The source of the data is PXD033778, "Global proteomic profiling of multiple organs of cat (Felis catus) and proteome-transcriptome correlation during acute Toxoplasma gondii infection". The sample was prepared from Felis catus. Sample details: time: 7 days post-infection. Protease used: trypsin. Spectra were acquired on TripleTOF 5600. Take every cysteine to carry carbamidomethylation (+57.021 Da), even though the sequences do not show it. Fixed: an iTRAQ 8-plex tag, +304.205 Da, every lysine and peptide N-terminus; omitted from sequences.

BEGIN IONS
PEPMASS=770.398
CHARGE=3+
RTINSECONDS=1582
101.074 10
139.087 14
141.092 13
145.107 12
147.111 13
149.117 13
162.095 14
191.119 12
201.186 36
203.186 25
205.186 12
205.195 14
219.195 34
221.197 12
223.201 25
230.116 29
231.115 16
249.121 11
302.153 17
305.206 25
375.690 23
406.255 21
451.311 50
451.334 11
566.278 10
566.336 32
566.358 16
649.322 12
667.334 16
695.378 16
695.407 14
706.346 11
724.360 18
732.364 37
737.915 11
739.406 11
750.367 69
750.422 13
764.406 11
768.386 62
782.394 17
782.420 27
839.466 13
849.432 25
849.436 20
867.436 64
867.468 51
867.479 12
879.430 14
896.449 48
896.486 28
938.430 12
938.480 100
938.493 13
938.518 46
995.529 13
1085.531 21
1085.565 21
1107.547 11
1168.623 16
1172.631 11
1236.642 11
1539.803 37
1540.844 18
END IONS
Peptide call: TCTTVAFTQVNSEDK (firm)
PTMs: only the fixed ones
Chemical formula: C84[13C]14H161N25[15N]2O34S
Calculated monoisotopic mass: 2308.1830 Da
Bond coverage: 12 of 14
Protein match: 60S ribosomal protein L7a (RPL7A, A0ABI7VU21)
Position in protein: 220-234
Measured neutral mass: 2308.172 Da
Fragment assignments:
b1	406.255
y1	451.311
y2	566.336
b3-H2O	649.322
b3	667.334
y3	695.378
b4-H2O	750.367
p-H2O(3+)	764.406
b4	768.386
y4	782.420
b5-H2O	849.436
b5	867.468
y5-NH3	879.430
y5	896.449
b6	938.493
y6	995.529
b7	1085.565